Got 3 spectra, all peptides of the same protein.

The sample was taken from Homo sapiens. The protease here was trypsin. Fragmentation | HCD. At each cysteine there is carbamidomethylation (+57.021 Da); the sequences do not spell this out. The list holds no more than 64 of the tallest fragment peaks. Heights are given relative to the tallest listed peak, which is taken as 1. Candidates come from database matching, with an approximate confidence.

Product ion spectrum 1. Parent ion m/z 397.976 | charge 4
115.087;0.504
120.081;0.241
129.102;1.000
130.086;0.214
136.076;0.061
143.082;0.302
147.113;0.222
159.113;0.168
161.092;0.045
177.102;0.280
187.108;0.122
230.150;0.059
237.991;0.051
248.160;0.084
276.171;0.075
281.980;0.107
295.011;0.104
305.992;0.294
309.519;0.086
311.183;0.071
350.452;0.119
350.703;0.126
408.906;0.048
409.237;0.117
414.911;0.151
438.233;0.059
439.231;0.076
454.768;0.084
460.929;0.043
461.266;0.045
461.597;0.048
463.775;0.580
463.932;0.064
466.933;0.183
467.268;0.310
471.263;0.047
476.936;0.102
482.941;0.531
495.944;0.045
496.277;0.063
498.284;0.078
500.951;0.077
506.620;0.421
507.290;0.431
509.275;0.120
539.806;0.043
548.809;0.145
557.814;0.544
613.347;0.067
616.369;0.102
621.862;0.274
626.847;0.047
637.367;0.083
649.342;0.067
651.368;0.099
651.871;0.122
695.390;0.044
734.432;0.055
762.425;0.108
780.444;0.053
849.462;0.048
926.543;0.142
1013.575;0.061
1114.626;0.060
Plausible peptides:
#1 AAGFKTSPGRPLGTTK (confidence 99%)
Fragment matches:
115.087;0.504 a2
120.081;0.241 F immonium
129.102;1.000 y1-H2O
130.086;0.214 y1-NH3
136.076;0.061 none
143.082;0.302 b2
147.113;0.222 y1
159.113;0.168 none
161.092;0.045 none
177.102;0.280 none
187.108;0.122 none
230.150;0.059 y2-H2O
237.991;0.051 none
248.160;0.084 y2
276.171;0.075 internal FK
281.980;0.107 none
295.011;0.104 none
305.992;0.294 none
309.519;0.086 y9+++
311.183;0.071 internal PGR
350.452;0.119 none
350.703;0.126 none
408.906;0.048 none
409.237;0.117 none
414.911;0.151 y12+++
438.233;0.059 none
439.231;0.076 none
454.768;0.084 y9-H2O++
460.929;0.043 none
461.266;0.045 none
461.597;0.048 none
463.775;0.580 y9++
463.932;0.064 y13+++
466.933;0.183 none
467.268;0.310 none
471.263;0.047 none
476.936;0.102 none
482.941;0.531 y14+++
495.944;0.045 none
496.277;0.063 none
498.284;0.078 y10-H2O++
500.951;0.077 none
506.620;0.421 y15+++
507.290;0.431 y10++
509.275;0.120 none
539.806;0.043 none
548.809;0.145 y11-H2O++
557.814;0.544 y11++
613.347;0.067 y12-NH3++
616.369;0.102 y6
621.862;0.274 y12++
626.847;0.047 none
637.367;0.083 none
649.342;0.067 none
651.368;0.099 none
651.871;0.122 none
695.390;0.044 y13++
734.432;0.055 none
762.425;0.108 none
780.444;0.053 none
849.462;0.048 none
926.543;0.142 y9
1013.575;0.061 y10
1114.626;0.060 y11

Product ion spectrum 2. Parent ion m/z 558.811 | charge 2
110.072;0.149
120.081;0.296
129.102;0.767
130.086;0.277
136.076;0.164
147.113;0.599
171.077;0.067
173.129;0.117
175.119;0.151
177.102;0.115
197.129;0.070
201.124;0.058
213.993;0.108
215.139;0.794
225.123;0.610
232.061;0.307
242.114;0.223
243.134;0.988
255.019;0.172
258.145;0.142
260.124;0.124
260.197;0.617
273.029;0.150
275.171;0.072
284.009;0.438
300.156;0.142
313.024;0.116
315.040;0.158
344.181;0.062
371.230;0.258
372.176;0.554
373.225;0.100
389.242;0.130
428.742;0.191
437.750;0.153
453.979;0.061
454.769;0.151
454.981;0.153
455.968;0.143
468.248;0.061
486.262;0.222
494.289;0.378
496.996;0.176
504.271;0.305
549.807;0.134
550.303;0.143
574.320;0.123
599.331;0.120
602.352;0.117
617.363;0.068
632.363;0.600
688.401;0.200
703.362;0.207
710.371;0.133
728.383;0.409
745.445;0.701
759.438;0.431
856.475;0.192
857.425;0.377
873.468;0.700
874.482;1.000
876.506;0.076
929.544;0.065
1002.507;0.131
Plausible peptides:
#1 (ac)-SIEIKDELK (confidence 99%)
Fragment matches:
110.072;0.149 none
120.081;0.296 none
129.102;0.767 y1-H2O
130.086;0.277 y1-NH3
136.076;0.164 none
147.113;0.599 y1
171.077;0.067 none
173.129;0.117 none
175.119;0.151 none
177.102;0.115 none
197.129;0.070 none
201.124;0.058 none
213.993;0.108 none
215.139;0.794 a2
225.123;0.610 b2-H2O
232.061;0.307 none
242.114;0.223 none
243.134;0.988 b2
255.019;0.172 none
258.145;0.142 none
260.124;0.124 none
260.197;0.617 y2
273.029;0.150 none
275.171;0.072 none
284.009;0.438 none
300.156;0.142 none
313.024;0.116 none
315.040;0.158 none
344.181;0.062 a3
371.230;0.258 y3-H2O
372.176;0.554 b3
373.225;0.100 y6++
389.242;0.130 y3
428.742;0.191 y7-H2O++
437.750;0.153 y7++
453.979;0.061 none
454.769;0.151 none
454.981;0.153 none
455.968;0.143 none
468.248;0.061 none
486.262;0.222 none
494.289;0.378 y8++
496.996;0.176 none
504.271;0.305 y4
549.807;0.134 p-H2O++
550.303;0.143 p-NH3++
574.320;0.123 none
599.331;0.120 none
602.352;0.117 none
617.363;0.068 none
632.363;0.600 y5
688.401;0.200 none
703.362;0.207 none
710.371;0.133 b6-H2O
728.383;0.409 b6
745.445;0.701 y6
759.438;0.431 none
856.475;0.192 y7-H2O
857.425;0.377 b7
873.468;0.700 none
874.482;1.000 y7
876.506;0.076 none
929.544;0.065 none
1002.507;0.131 none

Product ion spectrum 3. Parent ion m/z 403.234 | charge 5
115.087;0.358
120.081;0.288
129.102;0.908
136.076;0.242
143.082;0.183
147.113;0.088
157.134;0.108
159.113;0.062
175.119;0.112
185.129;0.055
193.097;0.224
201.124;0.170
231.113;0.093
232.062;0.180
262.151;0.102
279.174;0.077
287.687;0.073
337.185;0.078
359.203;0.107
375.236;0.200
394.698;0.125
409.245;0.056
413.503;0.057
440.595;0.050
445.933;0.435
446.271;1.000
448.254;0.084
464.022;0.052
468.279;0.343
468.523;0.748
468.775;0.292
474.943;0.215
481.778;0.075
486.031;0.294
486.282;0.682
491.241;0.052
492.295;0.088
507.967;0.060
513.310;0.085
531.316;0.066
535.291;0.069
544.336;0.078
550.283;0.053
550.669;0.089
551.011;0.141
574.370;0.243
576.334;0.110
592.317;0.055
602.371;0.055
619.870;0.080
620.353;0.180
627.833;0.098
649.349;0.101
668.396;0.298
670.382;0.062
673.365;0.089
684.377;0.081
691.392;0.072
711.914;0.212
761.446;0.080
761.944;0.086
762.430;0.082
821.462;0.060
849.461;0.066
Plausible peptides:
#1 AAGYKVSPGRPPGSIKALSR (confidence 99%)
Fragment matches:
115.087;0.358 a2
120.081;0.288 none
129.102;0.908 none
136.076;0.242 Y immonium
143.082;0.183 b2
147.113;0.088 none
157.134;0.108 none
159.113;0.062 none
175.119;0.112 y1
185.129;0.055 none
193.097;0.224 none
201.124;0.170 none
231.113;0.093 none
232.062;0.180 none
262.151;0.102 y2
279.174;0.077 y5-NH3++
287.687;0.073 y5++
337.185;0.078 none
359.203;0.107 none
375.236;0.200 y3
394.698;0.125 none
409.245;0.056 none
413.503;0.057 none
440.595;0.050 none
445.933;0.435 y13+++
446.271;1.000 y4
448.254;0.084 internal GYKV
464.022;0.052 none
468.279;0.343 none
468.523;0.748 none
468.775;0.292 none
474.943;0.215 y14+++
481.778;0.075 none
486.031;0.294 none
486.282;0.682 none
491.241;0.052 none
492.295;0.088 none
507.967;0.060 y15+++
513.310;0.085 y10++
531.316;0.066 none
535.291;0.069 none
544.336;0.078 none
550.283;0.053 none
550.669;0.089 y16+++
551.011;0.141 none
574.370;0.243 y5
576.334;0.110 none
592.317;0.055 none
602.371;0.055 none
619.870;0.080 y12++
620.353;0.180 none
627.833;0.098 none
649.349;0.101 none
668.396;0.298 y13++
670.382;0.062 none
673.365;0.089 none
684.377;0.081 none
691.392;0.072 none
711.914;0.212 y14++
761.446;0.080 y15++
761.944;0.086 y15++ 13C
762.430;0.082 none
821.462;0.060 none
849.461;0.066 none

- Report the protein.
  UPF0461 protein C5orf24 (C5orf24, Q7Z6I8).

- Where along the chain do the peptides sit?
  SIEIKDELK (71-79), AAGFKTSPGRPLGTTK (115-130), AAGYKVSPGRPPGSIKALSR (131-150).

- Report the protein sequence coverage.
  Residues covered: 45; residues in the protein: 188; coverage: 24%.